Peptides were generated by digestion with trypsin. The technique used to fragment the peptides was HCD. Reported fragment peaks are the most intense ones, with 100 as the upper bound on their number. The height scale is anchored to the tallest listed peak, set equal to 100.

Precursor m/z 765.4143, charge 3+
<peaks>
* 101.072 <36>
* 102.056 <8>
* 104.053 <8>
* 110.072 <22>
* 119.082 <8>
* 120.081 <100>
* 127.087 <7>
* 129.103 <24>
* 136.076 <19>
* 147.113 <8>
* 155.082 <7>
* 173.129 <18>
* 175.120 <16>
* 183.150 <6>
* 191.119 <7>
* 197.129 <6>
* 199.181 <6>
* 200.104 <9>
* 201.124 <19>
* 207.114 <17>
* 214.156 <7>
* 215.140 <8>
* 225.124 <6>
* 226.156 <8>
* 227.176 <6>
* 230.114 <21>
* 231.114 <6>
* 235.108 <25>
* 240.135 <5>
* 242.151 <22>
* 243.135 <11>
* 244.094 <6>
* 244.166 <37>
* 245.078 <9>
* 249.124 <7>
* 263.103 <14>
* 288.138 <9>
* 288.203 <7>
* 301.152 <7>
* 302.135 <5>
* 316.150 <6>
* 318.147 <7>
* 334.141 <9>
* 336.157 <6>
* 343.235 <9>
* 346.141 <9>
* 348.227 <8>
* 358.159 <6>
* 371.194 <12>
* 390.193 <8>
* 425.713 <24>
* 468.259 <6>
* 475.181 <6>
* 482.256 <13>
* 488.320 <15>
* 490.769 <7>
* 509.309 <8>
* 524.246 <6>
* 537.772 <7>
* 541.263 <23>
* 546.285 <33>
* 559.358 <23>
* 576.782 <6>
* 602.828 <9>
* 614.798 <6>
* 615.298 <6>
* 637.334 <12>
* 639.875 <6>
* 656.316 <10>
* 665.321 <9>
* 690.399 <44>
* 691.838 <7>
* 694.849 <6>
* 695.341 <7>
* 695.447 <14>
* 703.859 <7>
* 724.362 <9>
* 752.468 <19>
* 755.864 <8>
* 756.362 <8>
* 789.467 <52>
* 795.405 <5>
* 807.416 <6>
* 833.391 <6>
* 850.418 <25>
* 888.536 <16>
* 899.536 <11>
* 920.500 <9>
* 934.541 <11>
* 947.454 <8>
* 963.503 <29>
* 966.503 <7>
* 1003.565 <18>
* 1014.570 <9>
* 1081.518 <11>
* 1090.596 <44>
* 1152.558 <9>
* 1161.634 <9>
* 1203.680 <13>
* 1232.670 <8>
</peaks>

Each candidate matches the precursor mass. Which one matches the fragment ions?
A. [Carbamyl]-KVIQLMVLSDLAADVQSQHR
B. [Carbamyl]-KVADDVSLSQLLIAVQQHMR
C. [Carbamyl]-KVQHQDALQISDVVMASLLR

Candidate C. Matching the b and y ions to the spectrum gives 1 for A, 1 for B and 18 for C.

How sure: 0.99
Peak assignments:
y7	789.47
y10	1090.60
y6	690.40
imm Q	101.07
b9²⁺	546.29
b8	963.50
b7	850.42
b7²⁺	425.71
y5	559.36
imm H	110.07
y9	1003.57
y1	175.12
y8	888.54
y4	488.32
b8²⁺	482.26
y11	1203.68
b11-H2O²⁺	637.33
b10²⁺	602.83
b6²⁺	390.19
imm M	104.05
b9-NH3²⁺	537.77
b2-H2O²⁺	127.09
b12-NH3²⁺	695.34
y2	288.20
b3-H2O²⁺	191.12
b12²⁺	703.86
ISD internal	316.15
b7-NH3	833.39
b12-H2O²⁺	694.85
SDV internal	302.14